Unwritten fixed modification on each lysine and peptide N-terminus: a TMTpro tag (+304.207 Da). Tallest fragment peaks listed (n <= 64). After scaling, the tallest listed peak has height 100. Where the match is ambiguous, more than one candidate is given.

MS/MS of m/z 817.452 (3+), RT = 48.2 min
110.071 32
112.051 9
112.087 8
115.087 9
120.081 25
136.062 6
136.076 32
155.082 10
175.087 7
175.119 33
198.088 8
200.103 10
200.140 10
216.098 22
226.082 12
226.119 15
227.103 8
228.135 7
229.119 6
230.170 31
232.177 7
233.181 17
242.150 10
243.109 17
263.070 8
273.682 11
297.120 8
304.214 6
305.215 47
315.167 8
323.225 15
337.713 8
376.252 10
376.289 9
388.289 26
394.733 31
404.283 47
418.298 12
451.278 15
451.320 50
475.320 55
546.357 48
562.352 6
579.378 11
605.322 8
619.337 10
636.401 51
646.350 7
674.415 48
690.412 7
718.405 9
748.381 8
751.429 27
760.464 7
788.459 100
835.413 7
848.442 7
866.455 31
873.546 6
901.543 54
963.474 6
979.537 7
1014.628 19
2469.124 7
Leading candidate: VAAQNLIQNTNIDN[Deamidated]GQK (prob. 0.99)
PTMs: deamidation on N14 | Intensity explained: 60% | Residues the ladder does not order: Q8-N11
Annotation: 788.459 [b5] | 475.320 [b2] | 901.543 [b6] | 636.401 [y3] | 451.320 [y1] | 546.357 [b3] | 674.415 [b4] | 404.283 [b1] | 305.215 [intact tag] | 866.455 [y5] | 751.429 [y4] | 216.098 [int NT] | 1014.628 [b7] | 243.109 [int QN] | 579.378 [y2] | 200.103 [int AQ] | 200.140 [int NL-CO] | 242.150 [int IQ] | 376.289 [a1] | 198.088 [int NT-H2O] | 979.537 [y6] | 228.135 [int NL] | 760.464 [a5] | 848.442 [y5-H2O] | 562.352 [y2-NH3] | 229.119 [int ID] | 873.546 [a6]

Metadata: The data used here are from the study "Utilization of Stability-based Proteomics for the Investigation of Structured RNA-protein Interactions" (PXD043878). Sample origin: Homo sapiens. Experimental condition: strain: LNCaP; material: nuclear lysate. The proteins underwent trypsin digestion. Acquisition details: instrument Orbitrap Exploris 480, fragmentation HCD.